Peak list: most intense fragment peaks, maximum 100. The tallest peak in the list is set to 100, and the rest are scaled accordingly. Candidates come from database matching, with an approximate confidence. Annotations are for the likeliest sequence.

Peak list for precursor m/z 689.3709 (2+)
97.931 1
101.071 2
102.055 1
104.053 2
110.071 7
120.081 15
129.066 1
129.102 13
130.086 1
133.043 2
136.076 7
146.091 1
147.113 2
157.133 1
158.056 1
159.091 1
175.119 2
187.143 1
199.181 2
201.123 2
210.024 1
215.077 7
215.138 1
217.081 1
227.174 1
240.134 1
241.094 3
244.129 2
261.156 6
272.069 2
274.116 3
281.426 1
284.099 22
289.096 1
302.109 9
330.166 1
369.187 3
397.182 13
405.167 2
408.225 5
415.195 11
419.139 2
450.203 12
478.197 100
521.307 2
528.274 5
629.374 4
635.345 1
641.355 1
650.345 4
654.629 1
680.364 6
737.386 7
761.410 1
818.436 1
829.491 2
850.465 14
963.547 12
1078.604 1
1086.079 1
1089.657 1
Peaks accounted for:
ion	m/z
immonium E	102.06
immonium F	120.08
y1-H2O	129.10
y1-NH3	130.09
y1	147.11
b2	158.06
internal-IL-CO	199.18
internal-SI	201.12
b3	215.08
internal-SE	217.08
internal-IL	227.17
y2-NH3	244.13
y2	261.16
a4	274.12
b4-H2O	284.10
b4	302.11
internal-LSE	330.17
b5-H2O	397.18
y3	408.23
b5	415.20
y4	521.31
b6	528.27
b7	641.36
y5	650.35
precursor-H2O++	680.36
y6	737.39
y7	850.47
y8	963.55
Possible peptides:
1) (+43.01)-GGGSILLSELFNK	85%
Chemical formula: C61H100N16O20; Monoisotopic mass: 1376.7300 Da; Bond coverage: 11 of 12; Source protein: Spermatogenesis-associated protein 20-like TRX domain-containing protein (NEMVEDRAFT_v1g171824, A7SLB5); Protein positions: 370-382; Species: Nematostella vectensis

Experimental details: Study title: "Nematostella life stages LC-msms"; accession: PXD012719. Sample origin: Nematostella vectensis. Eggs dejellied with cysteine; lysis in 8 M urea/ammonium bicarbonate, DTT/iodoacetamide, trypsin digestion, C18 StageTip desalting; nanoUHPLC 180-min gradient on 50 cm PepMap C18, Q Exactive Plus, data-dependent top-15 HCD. Digested with trypsin. Peaks come from MaxQuant's processed lists, in which most multiply charged fragments are given as 1+.